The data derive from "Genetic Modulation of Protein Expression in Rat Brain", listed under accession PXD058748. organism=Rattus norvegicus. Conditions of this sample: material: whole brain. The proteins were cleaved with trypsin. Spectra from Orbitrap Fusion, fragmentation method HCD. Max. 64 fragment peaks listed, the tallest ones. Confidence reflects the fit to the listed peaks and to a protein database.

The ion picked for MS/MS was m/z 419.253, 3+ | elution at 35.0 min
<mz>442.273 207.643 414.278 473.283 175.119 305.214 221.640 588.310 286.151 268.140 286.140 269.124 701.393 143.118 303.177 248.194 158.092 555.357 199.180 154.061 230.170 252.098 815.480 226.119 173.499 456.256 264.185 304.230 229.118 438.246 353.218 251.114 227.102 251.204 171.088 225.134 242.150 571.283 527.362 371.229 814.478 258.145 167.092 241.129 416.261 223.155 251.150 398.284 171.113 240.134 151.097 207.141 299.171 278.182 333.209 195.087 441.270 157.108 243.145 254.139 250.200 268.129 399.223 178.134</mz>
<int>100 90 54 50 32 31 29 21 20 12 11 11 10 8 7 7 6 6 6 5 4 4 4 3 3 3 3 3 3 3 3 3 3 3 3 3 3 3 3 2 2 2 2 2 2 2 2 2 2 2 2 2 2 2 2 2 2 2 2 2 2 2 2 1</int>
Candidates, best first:
  [+304.2071]-HLLDGIQR [0.99]
Modified residues: a TMTpro tag on the N-terminus
Monoisotopic mass: 1254.7369 Da
Bonds covered: 7 of 7
Protein's organism: Rattus norvegicus
Interpreted peaks: 175.119 -> y1, 303.177 -> y2, 416.261 -> y3, 473.283 -> y4, 588.310 -> y5, 701.393 -> y6, 814.478 -> y7, 442.273 -> b1, 221.640 -> b1^2, 555.357 -> b2, 278.182 -> b2^2, 157.108 -> y1-18, 158.092 -> y1-17, 286.151 -> y2-17, 456.256 -> y4-17, 571.283 -> y5-17, 414.278 -> a1, 527.362 -> a2, 143.118 -> internal GI-28, 171.113 -> internal GI, 229.118 -> internal LD, 242.150 -> internal IQ, 286.140 -> internal LDG, 299.171 -> internal GIQ, 399.223 -> internal LLDG, 305.214 -> cleaved tag